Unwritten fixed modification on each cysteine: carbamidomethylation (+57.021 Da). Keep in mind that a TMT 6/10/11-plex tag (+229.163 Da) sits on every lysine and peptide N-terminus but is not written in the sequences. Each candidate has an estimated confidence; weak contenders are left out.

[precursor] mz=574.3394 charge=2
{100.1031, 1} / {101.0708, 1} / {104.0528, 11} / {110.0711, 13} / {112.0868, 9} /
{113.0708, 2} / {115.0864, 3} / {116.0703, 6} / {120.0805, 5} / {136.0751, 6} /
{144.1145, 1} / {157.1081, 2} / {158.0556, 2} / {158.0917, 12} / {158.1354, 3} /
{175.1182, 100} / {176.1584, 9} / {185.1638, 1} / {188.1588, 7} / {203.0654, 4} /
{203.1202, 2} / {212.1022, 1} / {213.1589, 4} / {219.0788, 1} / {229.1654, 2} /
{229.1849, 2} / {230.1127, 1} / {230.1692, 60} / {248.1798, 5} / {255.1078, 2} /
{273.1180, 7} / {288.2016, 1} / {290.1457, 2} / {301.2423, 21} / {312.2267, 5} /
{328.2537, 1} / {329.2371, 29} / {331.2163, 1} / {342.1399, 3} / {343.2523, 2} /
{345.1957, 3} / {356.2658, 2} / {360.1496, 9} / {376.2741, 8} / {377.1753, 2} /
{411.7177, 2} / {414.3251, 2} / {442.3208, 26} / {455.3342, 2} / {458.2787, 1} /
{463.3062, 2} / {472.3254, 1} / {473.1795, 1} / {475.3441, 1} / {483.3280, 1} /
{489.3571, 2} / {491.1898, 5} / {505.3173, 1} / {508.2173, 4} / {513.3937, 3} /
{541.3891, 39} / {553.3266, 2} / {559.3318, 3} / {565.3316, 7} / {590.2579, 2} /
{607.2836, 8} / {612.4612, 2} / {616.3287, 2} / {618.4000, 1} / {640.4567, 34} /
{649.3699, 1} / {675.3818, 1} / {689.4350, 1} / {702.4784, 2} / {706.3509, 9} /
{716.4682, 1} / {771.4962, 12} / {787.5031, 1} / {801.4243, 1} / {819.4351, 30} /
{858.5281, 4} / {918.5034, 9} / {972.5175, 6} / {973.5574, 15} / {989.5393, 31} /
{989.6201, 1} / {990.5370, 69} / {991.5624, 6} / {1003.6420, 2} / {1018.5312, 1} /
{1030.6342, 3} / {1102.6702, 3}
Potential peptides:
- VLVVMSDR (0.99)
Modified residues: only the fixed ones
Chemical formula: C47[13C]4H91N12[15N]O14S
Share of listed intensity explained: 65%
Bonds covered: 7 of 7
Source protein: VWFA domain-containing protein (NEMVEDRAFT_v1g207953, A7S7E3)
Position in protein: 3053-3060
Species: Nematostella vectensis
Order not shown by the fragments: none
Ion assignments: 175.1182 (y1), 230.1692 (cleaved tag), 541.3891 (b3), 640.4567 (b4), 819.4351 (y7), 329.2371 (b1), 442.3208 (b2), 301.2423 (a1), 973.5574 (b7), 158.0917 (y1-NH3), 771.4962 (b5), 104.0528 (imm. M), 706.3509 (y6), 360.1496 (y3-NH3), 112.0868 (imm. R-NH3), 607.2836 (y5), 273.1180 (y2-NH3), 565.3316 (p-H2O 2+), 491.1898 (y4-NH3), 312.2267 (int(LVV)), 213.1589 (int(LV)), 203.0654 (int(SD)), 858.5281 (b6), 508.2173 (y4), 513.3937 (a3), 157.1081 (y1-H2O), 414.3251 (a2), 612.4612 (a4), 290.1457 (y2), 377.1753 (y3), 590.2579 (y5-NH3), 219.0788 (int(MS)), 185.1638 (int(LV-CO)), 801.4243 (y7-H2O)

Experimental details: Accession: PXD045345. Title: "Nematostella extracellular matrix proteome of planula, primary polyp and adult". Species of origin: Nematostella vectensis. Recorded for this sample: material: decellularized mesoglea (extracellular matrix). The protease used was trypsin. Recorded on Q Exactive.